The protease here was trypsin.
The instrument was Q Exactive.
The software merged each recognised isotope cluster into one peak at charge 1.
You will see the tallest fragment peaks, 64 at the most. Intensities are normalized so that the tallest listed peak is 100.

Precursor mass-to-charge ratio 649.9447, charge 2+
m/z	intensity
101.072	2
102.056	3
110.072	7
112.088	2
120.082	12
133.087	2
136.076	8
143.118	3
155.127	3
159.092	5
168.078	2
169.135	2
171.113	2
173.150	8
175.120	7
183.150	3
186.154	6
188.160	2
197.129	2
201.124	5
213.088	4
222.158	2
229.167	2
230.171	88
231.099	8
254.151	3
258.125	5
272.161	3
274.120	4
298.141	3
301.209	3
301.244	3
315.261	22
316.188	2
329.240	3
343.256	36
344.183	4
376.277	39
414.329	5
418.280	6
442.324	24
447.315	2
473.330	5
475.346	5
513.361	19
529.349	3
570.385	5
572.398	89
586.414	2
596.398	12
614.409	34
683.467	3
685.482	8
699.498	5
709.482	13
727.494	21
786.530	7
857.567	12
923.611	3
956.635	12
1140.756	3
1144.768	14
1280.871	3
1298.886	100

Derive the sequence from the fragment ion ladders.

The neutral mass calculated from the precursor m/z 649.9447 and charge 2+ is 1297.875 Da.

y series read C-terminus first; origin at water plus a proton (19.018):
y1 376.277: +357.259 = K(+229.16)
y2 475.346: +99.069 = V
y3 572.398: +97.052 = P
y4 685.482: +113.084 = L/I
y5 786.530: +101.048 = T
y6 857.567: +71.037 = A
y7 956.635: +99.068 = V
The whole peptide (MH+) lies 342.25 above the last y ion, matching L/I with the terminal +229.16

b ladder as read from the N-terminus, with a proton (1.007) as the base:
b1 343.256: +342.249 = L/I with the terminal +229.16
b2 442.324: +99.068 = V
b3 513.361: +71.037 = A
b4 614.409: +101.048 = T
b5 727.494: +113.085 = L/I
b7 923.611: +196.117 = a gap consistent with P + V
Gap between the last b ion and the whole peptide (MH+, less water): 357.26 = K(+229.16)

It matches [+229.1629]-IVATIPVK[+229.1629], which is 1297.874 Da by calculation. Telling L from I takes more than these masses.

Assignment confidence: very strong, 99%
Annotated peaks:
precursor: 1298.886
y3: 572.398
whole tag: 230.171
y1: 376.277
b1: 343.256
b4: 614.409
b2: 442.324
a1: 315.261
b5: 727.494
b3: 513.361
b5-H2O: 709.482
y7: 956.635
y6: 857.567
b4-H2O: 596.398
y4: 685.482
y5: 786.530
a5: 699.498
a2: 414.329
y2: 475.346
int(VA-CO): 143.118
b7: 923.611
int(VAT-H2O): 254.151
int(VAT): 272.161
int(PV-CO): 169.135
int(VA): 171.113
a4: 586.414
int(PV): 197.129